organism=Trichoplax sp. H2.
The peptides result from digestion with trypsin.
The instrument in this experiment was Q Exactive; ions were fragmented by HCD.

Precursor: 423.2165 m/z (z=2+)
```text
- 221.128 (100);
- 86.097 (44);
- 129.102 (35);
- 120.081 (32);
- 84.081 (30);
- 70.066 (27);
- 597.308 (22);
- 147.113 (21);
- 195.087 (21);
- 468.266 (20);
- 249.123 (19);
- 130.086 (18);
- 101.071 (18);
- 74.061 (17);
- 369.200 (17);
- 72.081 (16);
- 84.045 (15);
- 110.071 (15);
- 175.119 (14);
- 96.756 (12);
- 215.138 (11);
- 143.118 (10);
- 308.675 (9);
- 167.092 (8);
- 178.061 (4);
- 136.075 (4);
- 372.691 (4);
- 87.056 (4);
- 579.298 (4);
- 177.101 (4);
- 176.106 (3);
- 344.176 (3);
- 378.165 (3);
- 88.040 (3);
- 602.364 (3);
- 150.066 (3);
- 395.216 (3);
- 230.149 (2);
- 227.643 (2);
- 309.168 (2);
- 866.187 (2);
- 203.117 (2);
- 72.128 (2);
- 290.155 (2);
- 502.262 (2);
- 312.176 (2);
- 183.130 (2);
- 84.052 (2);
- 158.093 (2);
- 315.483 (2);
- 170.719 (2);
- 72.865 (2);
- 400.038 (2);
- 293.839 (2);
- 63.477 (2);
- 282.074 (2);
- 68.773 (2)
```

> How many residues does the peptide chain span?
Residue count: 7.

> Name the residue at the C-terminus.
Residue: arginine (R).

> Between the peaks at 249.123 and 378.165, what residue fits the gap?
The interval measures 129.042 and matches glutamate (E), residue mass 129.043.

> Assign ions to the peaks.
175.119 [y1 +R] | 312.176 [y2 +H] | 369.200 [y3 +G] | 468.266 [y4 +V] | 597.308 [y5 +E] | 372.691 [y6²⁺ +F] | 249.123 [b2 +TF] | 378.165 [b3 +E] | 158.093 [y1-NH3] | 579.298 [y5-H2O] | 290.155 [y5-H2O²⁺] | 74.061 [a1] | 221.128 [a2] | 167.092 [GH-CO internal] | 195.087 [GH internal] | 72.081 [V immonium] | 84.045 [E-H2O immonium] | 110.071 [H immonium] | 120.081 [F immonium]

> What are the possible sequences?
TFEVGHR
Match confidence: 99%

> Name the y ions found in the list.
y1, y2, y3, y4, y5 and y6.

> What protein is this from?
VWFC domain-containing protein (TRIADDRAFT_64394, B3SCG0, Trichoplax adhaerens), residues 936 to 942.

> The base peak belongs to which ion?
Peak m/z 221.128 -> a2: the first 2 residues (TF), charge 1+, minus CO.